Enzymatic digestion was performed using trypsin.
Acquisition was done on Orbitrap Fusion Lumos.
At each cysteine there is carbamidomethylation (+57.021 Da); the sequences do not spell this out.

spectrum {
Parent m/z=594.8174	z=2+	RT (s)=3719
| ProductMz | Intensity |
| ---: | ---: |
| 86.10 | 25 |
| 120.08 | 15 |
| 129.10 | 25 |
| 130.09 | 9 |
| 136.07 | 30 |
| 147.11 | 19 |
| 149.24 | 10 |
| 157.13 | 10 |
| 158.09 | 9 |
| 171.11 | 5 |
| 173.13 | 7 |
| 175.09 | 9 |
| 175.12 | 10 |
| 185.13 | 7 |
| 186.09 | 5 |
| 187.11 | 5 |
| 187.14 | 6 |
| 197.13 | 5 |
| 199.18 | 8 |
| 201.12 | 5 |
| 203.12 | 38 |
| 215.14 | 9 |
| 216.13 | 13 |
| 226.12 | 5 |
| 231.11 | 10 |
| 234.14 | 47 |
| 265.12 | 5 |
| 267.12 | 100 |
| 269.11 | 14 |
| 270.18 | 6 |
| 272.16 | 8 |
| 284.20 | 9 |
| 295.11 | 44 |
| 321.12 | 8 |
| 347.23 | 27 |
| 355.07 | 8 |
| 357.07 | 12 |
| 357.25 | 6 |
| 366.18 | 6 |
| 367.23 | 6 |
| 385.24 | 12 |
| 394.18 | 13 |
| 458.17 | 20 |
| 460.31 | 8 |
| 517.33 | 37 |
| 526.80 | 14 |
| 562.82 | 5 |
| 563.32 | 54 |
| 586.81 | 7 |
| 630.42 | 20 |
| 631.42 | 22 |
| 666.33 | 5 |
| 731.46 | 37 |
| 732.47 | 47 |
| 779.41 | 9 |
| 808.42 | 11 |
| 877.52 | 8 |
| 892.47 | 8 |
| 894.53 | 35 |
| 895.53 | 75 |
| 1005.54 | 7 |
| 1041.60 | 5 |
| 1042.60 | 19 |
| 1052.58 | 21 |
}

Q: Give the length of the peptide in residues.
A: The peptide is 10 residues long.

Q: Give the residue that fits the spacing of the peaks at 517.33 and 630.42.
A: The interval measures 113.09 and matches leucine or isoleucine (L/I), residue mass 113.08.

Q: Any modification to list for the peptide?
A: Affirmative: oxidation on M1.

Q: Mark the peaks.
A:
y_1: 147.11
y_2: 234.14
y_3: 347.23
y_4: 460.31
y_5: 517.33
y_6: 630.42
y_7: 731.46
y_8: 894.53
y_9: 1041.60
b_2: 295.11
b_3: 458.17
y_1-H2O: 129.10
y_1-NH3: 130.09
y_2-H2O: 216.13
b_2-CH4SO: 231.11
b_3-CH4SO: 394.18
a_2: 267.12
p-CH4SO^2: 562.82
IG internal: 171.11
LS-CO internal: 173.13
TI-CO internal: 187.14
TI-H2O internal: 197.13
LS internal: 201.12
TI internal: 215.14
YT internal: 265.12
TIG internal: 272.16
IGL internal: 284.20
TIGL internal: 385.24
immonium L/I: 86.10
immonium F: 120.08
immonium Y: 136.07

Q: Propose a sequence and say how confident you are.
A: M[Oxidation]FYTIGLLSK
Estimated probability: 99%

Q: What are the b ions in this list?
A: b2 and b3.